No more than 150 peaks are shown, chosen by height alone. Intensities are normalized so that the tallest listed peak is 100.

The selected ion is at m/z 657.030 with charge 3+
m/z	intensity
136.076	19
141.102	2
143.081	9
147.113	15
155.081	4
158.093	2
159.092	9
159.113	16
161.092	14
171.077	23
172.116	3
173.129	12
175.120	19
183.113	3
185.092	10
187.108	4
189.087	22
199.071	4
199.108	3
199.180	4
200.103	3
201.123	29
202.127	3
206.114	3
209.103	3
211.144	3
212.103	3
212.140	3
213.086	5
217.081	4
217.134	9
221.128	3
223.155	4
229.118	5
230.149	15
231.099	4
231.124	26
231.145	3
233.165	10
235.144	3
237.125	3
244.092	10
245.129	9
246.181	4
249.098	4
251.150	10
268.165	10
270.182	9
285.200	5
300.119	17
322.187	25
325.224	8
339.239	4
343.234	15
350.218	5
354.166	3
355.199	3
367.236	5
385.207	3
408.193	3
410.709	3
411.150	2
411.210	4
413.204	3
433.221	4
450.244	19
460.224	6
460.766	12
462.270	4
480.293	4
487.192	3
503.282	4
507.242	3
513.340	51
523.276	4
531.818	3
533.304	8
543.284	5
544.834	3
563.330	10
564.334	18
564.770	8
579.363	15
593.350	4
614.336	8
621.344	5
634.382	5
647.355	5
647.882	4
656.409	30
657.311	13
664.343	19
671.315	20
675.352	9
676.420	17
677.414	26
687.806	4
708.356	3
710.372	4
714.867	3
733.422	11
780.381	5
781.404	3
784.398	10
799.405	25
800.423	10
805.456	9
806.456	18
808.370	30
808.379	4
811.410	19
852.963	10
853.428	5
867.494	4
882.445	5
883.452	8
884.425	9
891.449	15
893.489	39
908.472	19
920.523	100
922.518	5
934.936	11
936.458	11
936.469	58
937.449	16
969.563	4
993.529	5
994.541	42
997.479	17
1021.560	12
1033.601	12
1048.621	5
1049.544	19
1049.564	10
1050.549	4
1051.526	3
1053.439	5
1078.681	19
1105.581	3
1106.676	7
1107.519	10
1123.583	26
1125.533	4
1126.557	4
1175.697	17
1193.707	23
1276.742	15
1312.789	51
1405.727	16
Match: KHYADLAHLPFYPGLVK (90%)
Modified residues: none; Calculated monoisotopic mass: 1968.0622 Da; Backbone bonds with an ion: 7 of 16; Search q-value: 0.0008; Species: Nematostella vectensis; Precursor neutral mass: 1968.068 Da
Ions assigned:
147.113 → y1 +K
246.181 → y2 +V
513.340 → y5 +PGL
920.523 → y8 +PFY
460.766 → y8++
1033.601 → y9 +L
621.344 → y11++ +AH
799.405 → b7
936.469 → b8 +H
1049.544 → b9 +L
806.456 → y7-NH3
411.210 → b3-H2O
206.114 → b3-H2O++
710.372 → b6-H2O
781.404 → b7-H2O
460.224 → b8-NH3++
908.472 → a8
1021.560 → a9
268.165 → int. PGL
270.182 → int. GLV
322.187 → int. LAH
367.236 → int. PGLV
408.193 → int. PFY
487.192 → int. HYAD
675.352 → int. PFYPGL
136.076 → imm. Y
1050.549 → b9 isotope

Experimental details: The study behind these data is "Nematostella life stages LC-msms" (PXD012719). Sampled organism(s): Nematostella vectensis. The protease here was trypsin. The peptides were measured on Q Exactive. Multiply charged fragments may be listed at their singly charged m/z, since the data were charge-deconvoluted.